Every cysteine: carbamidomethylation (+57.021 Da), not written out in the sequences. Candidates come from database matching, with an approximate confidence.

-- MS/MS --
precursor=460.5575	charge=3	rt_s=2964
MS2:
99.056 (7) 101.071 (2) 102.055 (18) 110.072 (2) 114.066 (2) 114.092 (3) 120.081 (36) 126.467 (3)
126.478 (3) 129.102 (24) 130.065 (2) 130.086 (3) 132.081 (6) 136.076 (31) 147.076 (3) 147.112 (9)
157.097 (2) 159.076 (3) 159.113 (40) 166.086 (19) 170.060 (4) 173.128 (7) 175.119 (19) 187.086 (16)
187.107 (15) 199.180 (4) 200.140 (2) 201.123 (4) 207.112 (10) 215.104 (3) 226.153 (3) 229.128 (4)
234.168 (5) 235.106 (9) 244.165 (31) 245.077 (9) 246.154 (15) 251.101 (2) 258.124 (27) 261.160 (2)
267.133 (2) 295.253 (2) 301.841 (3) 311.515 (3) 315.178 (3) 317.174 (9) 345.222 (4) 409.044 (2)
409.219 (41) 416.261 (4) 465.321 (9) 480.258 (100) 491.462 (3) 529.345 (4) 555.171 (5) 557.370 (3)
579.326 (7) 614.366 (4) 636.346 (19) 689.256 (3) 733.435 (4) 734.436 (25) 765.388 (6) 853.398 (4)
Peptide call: AWIDEEGVAYAR
Confidence: near certain, 99%
Modified residues: none; Chemical formula: C62H90N16O20; Precursor error: -0.8 ppm; Matched intensity: 42%; Bond coverage: 8 of 11; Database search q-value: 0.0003; Source protein: L-asparaginase (SMACR_03341, A0A8S8ZIP1); Location: 438-449; Species: Sordaria macrospora
Matched peaks:
  102.055 imm(E)
  136.076 imm(Y)
  175.119 y1+
  229.128 y2-NH3+
  246.154 y2+
  258.124 b2+
  409.219 y3+
  480.258 y4+
  579.326 y5+
  636.346 y6+
  765.388 y7+

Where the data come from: The biological source of the sample is Sordaria macrospora. The sample: strain: R19027 (wild type); genotype: wild type; genome: PRJNA391581; material: mycelium; time: 7 days; medium: BMM liquid medium; method: trypsin digestion, pH 8. Digested with trypsin.